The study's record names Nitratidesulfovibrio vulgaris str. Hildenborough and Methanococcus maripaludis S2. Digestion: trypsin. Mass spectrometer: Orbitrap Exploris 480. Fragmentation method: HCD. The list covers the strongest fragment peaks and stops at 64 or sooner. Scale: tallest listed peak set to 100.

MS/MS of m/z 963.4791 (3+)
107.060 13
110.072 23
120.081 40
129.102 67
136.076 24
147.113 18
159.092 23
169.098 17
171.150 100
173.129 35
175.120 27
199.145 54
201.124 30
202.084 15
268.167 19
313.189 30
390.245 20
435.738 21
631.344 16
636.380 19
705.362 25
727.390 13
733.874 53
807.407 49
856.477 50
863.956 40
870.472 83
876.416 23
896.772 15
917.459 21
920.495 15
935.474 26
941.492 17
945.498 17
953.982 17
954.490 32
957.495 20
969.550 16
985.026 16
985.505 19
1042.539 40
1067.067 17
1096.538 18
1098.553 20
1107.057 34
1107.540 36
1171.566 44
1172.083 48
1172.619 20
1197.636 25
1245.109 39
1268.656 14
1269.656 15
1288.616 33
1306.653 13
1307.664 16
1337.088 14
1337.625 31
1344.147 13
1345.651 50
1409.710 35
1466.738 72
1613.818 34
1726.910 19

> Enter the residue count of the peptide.
25 residues long.

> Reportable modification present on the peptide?
Negative.

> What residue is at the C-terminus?
Arginine, i.e. R.

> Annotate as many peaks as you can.
y1 = 175.12 | y3 = 390.25 | y5 = 636.38 | y7 = 856.48 | y8 = 969.55 | y10 = 1197.64 | y12 = 1409.71 | y12(2+) = 705.36 | y13 = 1466.74 | y13(2+) = 733.87 | y14 = 1613.82 | y14(2+) = 807.41 | y15 = 1726.91 | y15(2+) = 863.96 | y16(2+) = 920.50 | y17(2+) = 985.03 | y18(2+) = 1042.54 | y19(2+) = 1107.06 | y20(2+) = 1171.57 | y21(2+) = 1245.11 | y22(2+) = 1288.62 | y23(2+) = 1345.65 | b2 = 199.15 | b3 = 313.19 | y19-17(2+) = 1098.55 | a2 = 171.15 | int NS = 202.08 | immonium F = 120.08 | immonium Y = 136.08

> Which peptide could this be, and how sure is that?
VVNSFEEDEILFGPDNNLGYFVSKR - 99%